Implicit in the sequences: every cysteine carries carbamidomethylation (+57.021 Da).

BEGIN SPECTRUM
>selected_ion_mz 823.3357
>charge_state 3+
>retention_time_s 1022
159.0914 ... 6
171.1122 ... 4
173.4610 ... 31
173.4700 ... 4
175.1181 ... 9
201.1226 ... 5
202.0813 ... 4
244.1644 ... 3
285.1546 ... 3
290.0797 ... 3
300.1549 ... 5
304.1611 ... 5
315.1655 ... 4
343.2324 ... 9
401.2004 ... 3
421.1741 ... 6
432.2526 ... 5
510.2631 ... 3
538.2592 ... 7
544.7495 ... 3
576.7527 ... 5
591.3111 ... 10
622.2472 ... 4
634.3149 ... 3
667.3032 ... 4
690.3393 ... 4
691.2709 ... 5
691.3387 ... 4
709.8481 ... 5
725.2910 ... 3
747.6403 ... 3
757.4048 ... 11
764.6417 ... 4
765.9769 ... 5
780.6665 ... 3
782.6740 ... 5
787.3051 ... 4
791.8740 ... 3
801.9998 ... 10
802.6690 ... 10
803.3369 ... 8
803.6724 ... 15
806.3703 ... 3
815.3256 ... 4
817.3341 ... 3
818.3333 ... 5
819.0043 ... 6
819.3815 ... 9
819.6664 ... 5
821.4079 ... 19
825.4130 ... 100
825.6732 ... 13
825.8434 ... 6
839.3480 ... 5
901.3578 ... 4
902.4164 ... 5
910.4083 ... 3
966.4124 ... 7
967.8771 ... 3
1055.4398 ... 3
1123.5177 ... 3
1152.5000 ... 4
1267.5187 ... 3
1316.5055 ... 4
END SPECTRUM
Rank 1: IGETHEGDSQM[+15.9949]DWM[+15.9949]EEEKER (confidence 99%)
Mods: oxidation on M11 and oxidation on M14
Theoretical neutral mass: 2466.9904 Da
Precursor mass error: -2.1 ppm
Explained intensity: 26%
Backbone bonds with an ion: 14 of 19
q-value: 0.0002
Neutral mass: 2466.985 Da
Matched peaks: {"immonium W": 159.09, "b2": 171.11, "y1": 175.12, "b3": 300.15, "y2": 304.16, "b4": 401.20, "y3": 432.25, "a5": 510.26, "b5": 538.26, "y8-CH4SO++": 544.75, "y8++": 576.75, "b6": 667.30, "y5": 690.34, "parent-CH4SO+++": 802.00, "y12++": 815.33, "parent-H2O+++": 817.33, "y6": 819.38, "b8": 839.35, "y14++": 901.36, "y7-CH4SO": 902.42, "y7": 966.41, "y8": 1152.50, "y9": 1267.52, "b12": 1316.51}

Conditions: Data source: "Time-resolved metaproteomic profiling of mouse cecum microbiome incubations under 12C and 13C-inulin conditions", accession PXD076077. Digestion enzyme: trypsin. Fragmentation: HCD; instrument: Orbitrap Fusion.